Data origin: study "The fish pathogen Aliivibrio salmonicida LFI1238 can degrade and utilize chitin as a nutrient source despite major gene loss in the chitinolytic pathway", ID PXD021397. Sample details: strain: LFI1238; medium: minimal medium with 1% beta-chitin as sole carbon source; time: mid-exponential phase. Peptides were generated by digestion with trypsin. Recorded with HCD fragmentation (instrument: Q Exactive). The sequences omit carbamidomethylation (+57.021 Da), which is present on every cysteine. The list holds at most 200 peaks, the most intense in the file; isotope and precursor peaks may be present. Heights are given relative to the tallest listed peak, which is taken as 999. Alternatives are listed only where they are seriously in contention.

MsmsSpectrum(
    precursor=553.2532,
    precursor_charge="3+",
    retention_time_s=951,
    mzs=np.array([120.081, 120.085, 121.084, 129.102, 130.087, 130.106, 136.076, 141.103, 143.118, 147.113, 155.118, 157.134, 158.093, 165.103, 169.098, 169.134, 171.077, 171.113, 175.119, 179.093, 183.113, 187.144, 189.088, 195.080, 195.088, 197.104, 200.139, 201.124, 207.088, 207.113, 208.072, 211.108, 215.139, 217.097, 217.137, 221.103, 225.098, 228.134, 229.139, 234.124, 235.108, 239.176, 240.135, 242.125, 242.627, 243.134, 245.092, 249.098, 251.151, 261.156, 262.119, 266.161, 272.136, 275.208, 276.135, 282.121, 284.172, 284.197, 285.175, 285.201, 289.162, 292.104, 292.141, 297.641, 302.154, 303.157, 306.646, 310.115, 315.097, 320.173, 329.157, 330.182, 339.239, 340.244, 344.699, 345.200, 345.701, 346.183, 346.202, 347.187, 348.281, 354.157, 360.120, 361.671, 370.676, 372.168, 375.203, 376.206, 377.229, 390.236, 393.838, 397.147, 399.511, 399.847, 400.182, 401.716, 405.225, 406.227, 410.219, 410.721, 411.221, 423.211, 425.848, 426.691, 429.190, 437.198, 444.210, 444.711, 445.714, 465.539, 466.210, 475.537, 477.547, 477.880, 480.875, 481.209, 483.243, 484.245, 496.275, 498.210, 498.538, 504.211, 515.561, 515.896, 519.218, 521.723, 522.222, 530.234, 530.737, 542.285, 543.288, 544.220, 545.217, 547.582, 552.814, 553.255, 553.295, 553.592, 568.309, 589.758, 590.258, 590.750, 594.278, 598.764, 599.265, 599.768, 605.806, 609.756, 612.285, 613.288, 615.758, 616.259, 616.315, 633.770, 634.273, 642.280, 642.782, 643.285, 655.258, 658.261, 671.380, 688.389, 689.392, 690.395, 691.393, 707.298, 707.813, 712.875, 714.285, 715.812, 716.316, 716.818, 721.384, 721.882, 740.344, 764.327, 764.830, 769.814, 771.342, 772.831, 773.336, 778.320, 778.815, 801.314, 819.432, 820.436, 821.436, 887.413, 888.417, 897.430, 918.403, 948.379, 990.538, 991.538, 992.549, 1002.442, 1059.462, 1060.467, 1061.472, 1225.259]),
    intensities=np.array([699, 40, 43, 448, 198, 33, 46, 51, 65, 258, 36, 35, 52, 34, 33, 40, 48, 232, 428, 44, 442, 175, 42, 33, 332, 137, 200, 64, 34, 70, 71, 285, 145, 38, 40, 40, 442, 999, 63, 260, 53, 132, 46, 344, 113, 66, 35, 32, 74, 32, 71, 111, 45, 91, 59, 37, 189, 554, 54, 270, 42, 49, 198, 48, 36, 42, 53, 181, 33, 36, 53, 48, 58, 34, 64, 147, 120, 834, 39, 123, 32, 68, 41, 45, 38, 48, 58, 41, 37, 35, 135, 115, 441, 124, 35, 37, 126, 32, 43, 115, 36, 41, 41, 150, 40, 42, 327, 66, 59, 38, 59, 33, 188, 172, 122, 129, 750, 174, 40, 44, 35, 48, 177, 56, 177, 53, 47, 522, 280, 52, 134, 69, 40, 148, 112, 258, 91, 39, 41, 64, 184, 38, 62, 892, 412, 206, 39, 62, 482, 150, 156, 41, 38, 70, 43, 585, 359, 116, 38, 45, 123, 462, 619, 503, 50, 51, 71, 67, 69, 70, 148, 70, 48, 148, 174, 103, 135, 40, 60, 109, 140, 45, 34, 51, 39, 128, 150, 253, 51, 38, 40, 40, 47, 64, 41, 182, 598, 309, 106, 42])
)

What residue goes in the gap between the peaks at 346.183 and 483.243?
The gap amounts to 137.060; the matching residue is histidine (H) at residue mass 137.059.

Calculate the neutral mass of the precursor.
Taking the proton mass 1.00728 off the m/z and then multiplying by 3 gives 1656.738 Da.

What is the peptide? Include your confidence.
  LNFSHGDFQEHGNR [secure, 99%]

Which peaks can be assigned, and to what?
y1 at 175.12 | y2 at 289.16 | y3 at 346.18 | y4 at 483.24 | y4^2+ at 242.13 | y5 at 612.29 | y5^2+ at 306.65 | y6 at 740.34 | y6^2+ at 370.68 | y7 at 887.41 | y7^2+ at 444.21 | y8 at 1002.44 | y9 at 1059.46 | y9^2+ at 530.23 | y10^2+ at 598.76 | y11^2+ at 642.28 | y12^2+ at 715.81 | y12^3+ at 477.55 | y13^2+ at 772.83 | y13^3+ at 515.56 | b2 at 228.13 | b3 at 375.20 | b7 at 771.34 | b8 at 918.40 | y1-NH3 at 158.09 | y2-NH3 at 272.14 | y3-NH3 at 329.16 | y5-H2O at 594.28 | y5-H2O^2+ at 297.64 | y6-H2O^2+ at 361.67 | y9-NH3^2+ at 521.72 | y10-H2O^2+ at 589.76 | y11-NH3^2+ at 633.77 | y12-NH3^2+ at 707.30 | y13-NH3^2+ at 764.33 | b2-NH3 at 211.11 | a2 at 200.14 | precursor-NH3^3+ at 547.58 | precursor^3+ at 553.26 | int(HG) at 195.09 | int(SH-CO) at 197.10 | int(SH-H2O) at 207.09 | int(FS-CO) at 207.11 | int(FS-H2O) at 217.10 | int(SH) at 225.10 | int(NF-CO) at 234.12 | int(FS) at 235.11 | int(NF) at 262.12 | int(FQ) at 276.14 | int(SHG) at 282.12 | int(HGD) at 310.12 | int(FSH-H2O) at 354.16 | int(FSH) at 372.17 | int(SHGD) at 397.15 | int(FSHG) at 429.19 | immonium F at 120.08 | immonium F 13C at 121.08 | b2 13C at 229.14 | y4^2+ 13C at 242.63 | y3 13C at 347.19 | y7^2+ 13C at 444.71 | y12^3+ 13C at 477.88 | y4 13C at 484.25 | y13^3+ 13C at 515.90 | y9-NH3^2+ 13C at 522.22 | y9^2+ 13C at 530.74 | precursor^3+ 13C at 553.59 | y10^2+ 13C at 599.27 | y10^2+ 13C2 at 599.77 | y5 13C at 613.29 | y11-NH3^2+ 13C at 634.27 | y11^2+ 13C at 642.78 | y11^2+ 13C2 at 643.29 | y13-NH3^2+ 13C at 764.83 | y13^2+ 13C at 773.34 | y7 13C at 888.42 | y9 13C at 1060.47 | y9 13C2 at 1061.47